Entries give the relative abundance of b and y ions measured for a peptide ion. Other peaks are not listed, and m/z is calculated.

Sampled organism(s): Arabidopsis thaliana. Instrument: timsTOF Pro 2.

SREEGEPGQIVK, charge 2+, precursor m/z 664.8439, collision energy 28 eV
502.226  79 (b4)
641.398  84 (y6)
688.290  74 (b6)
785.342  37 (b7)
842.364  56 (b8)
970.422  66 (b9)
1085.547  23 (y10)
1182.575  100 (b11)

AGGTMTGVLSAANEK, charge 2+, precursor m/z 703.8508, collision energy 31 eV
418.175  100 (b5)
461.235  59 (y4)
532.273  38 (y5)
576.245  81 (b7)
619.305  6 (y6)
675.313  16 (b8)
732.389  93 (y7)
788.397  53 (b9)
831.457  30 (y8)
888.479  81 (y9)
989.526  53 (y10)
1120.567  56 (y11)

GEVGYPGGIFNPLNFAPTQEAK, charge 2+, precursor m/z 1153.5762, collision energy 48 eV
347.193  87 (y3)
475.251  65 (y4)
506.225  55 (b5)
576.299  100 (y5)
603.277  38 (b6)
660.299  87 (b7)
673.352  79 (y6)
717.320  95 (b8)
744.389  21 (y7)
830.404  63 (b9)
891.457  49 (y8)
977.473  16 (b10)
1005.500  51 (y9)
1215.637  57 (y11)

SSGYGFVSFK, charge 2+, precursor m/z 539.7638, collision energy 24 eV
480.282  49 (y4)
627.350  88 (y5)
684.372  62 (y6)
847.435  46 (y7)
904.456  100 (y8)
991.488  70 (y9)

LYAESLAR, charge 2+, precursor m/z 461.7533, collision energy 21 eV
446.272  64 (y4)
477.234  100 (b4)
575.315  55 (y5)
646.352  75 (y6)
809.415  44 (y7)

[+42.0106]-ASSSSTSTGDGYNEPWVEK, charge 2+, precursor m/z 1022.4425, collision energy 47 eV
375.151  100 (b4)
650.263  58 (b7)
658.356  72 (y5)
787.398  98 (y6)
1121.526  93 (y9)
1236.553  96 (y10)
1293.575  29 (y11)
1481.654  74 (y13)

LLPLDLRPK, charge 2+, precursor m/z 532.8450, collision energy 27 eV
400.267  65 (y3)
513.351  70 (y4)
628.378  89 (y5)
741.462  31 (y6)
838.515  100 (y7)
951.599  38 (y8)

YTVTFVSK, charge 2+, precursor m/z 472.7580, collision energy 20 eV
234.145  34 (y2)
333.213  32 (y3)
465.234  35 (b4)
480.282  34 (y4)
581.329  61 (y5)
680.398  100 (y6)
781.445  41 (y7)

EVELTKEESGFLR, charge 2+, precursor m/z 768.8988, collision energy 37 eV
492.293  77 (y4)
579.325  15 (y5)
708.367  100 (y6)
837.410  100 (y7)
1066.553  71 (y9)
1249.595  45 (b11)